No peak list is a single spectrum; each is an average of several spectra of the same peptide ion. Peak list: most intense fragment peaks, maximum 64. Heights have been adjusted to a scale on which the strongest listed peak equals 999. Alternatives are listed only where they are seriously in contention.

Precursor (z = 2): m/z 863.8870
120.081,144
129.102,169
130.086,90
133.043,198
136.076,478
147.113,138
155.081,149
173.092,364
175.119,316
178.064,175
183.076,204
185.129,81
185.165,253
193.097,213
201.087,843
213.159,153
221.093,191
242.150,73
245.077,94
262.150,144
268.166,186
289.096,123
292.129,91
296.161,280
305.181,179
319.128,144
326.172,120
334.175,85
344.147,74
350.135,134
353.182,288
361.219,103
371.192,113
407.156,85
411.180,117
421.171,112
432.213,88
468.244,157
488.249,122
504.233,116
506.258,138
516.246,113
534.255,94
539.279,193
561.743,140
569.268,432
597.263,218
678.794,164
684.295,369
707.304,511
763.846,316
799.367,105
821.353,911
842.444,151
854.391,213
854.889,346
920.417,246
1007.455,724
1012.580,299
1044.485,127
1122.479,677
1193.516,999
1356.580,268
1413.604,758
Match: EAIGYADSVHDY[Nitro]VSR, 99%
Mods: nitration on Y12 | Formula: C73H107N21O28 | Monoisotopic mass: 1725.7594 Da | Matched intensity: 75% | Protein match: Bacterioferritin (bfr, P0ABD3) | Taxon: Escherichia coli | Stretches of unproven order: none
Assigned peaks:
m/z 1193.516: y10
m/z 821.353: y6
m/z 201.087: b2
m/z 1413.604: y12
m/z 1007.455: y8
m/z 1122.479: y9
m/z 707.304: y12^2
m/z 136.076: imm. Y
m/z 569.268: y4
m/z 684.295: y5
m/z 173.092: a2
m/z 854.889: parent-H2O^2
m/z 763.846: y13^2
m/z 175.119: y1
m/z 353.182: b4-H2O
m/z 296.161: b3-H2O
m/z 1356.580: y11
m/z 920.417: y7
m/z 597.263: y10^2
m/z 193.097: int. GY-CO
m/z 183.076: b2-H2O
m/z 221.093: int. GY
m/z 678.794: y11^2
m/z 262.150: y2
m/z 561.743: y9^2
m/z 506.258: a5
m/z 350.135: int. YAD
m/z 504.233: y8^2
m/z 371.192: b4
m/z 516.246: b5-H2O
m/z 799.367: y14^2
m/z 361.219: y3
m/z 534.255: b5
m/z 292.129: int. GYA
m/z 334.175: int. IGY
m/z 407.156: int. GYAD
m/z 185.129: int. AI
m/z 242.150: int. AIG

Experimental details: The sample analysed here came from Escherichia coli. Ions fragmented via HCD.